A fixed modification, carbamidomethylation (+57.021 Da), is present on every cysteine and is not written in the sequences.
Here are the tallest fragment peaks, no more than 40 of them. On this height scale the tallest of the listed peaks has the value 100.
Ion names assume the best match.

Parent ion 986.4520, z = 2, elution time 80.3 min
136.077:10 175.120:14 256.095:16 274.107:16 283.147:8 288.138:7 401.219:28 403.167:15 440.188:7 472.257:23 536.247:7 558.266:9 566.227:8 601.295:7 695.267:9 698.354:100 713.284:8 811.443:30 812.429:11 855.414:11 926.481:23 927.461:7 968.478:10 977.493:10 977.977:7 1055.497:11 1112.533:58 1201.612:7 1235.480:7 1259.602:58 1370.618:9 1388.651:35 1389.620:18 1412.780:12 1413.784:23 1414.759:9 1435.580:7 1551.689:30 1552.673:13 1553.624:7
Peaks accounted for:
* 175.120 = y(1)
* 401.219 = y(3)
* 472.257 = y(4)
* 601.295 = y(5)
* 698.354 = y(6)
* 811.443 = y(7)
* 926.481 = y(8)
* 1055.497 = y(9)
* 1112.533 = y(10)
* 1259.602 = y(11)
* 1388.651 = y(12)
* 1551.689 = y(13)
* 274.107 = b(3)
* 713.284 = b(6)
* 1370.618 = y(12)-H2O
* 256.095 = b(3)-H2O
* 403.167 = b(4)-H2O
* 566.227 = b(5)-H2O
* 695.267 = b(6)-H2O
* 440.188 = FYE internal
* 136.077 = Imm-Y
Matches:
1. DGTFYEFGEDIPEAPER 99%
Chemical formula: C88H122N20O32; Mass error: +18.3 ppm; Share of listed intensity explained: 73%; From protein: Asparagine--tRNA ligase, cytoplasmic (NARS1, O43776); Residues: 409-425; Organism: Homo sapiens; Observed mass: 1970.889 Da

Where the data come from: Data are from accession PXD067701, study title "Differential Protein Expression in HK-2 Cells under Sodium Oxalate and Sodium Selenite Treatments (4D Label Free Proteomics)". Species sampled: Homo sapiens. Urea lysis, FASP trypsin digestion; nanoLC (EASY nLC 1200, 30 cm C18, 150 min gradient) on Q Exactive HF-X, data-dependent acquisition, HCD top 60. Sample conditions: strain: HK-2; material: cells. Proteins were cut into peptides with trypsin. The technique used to fragment the peptides was HCD.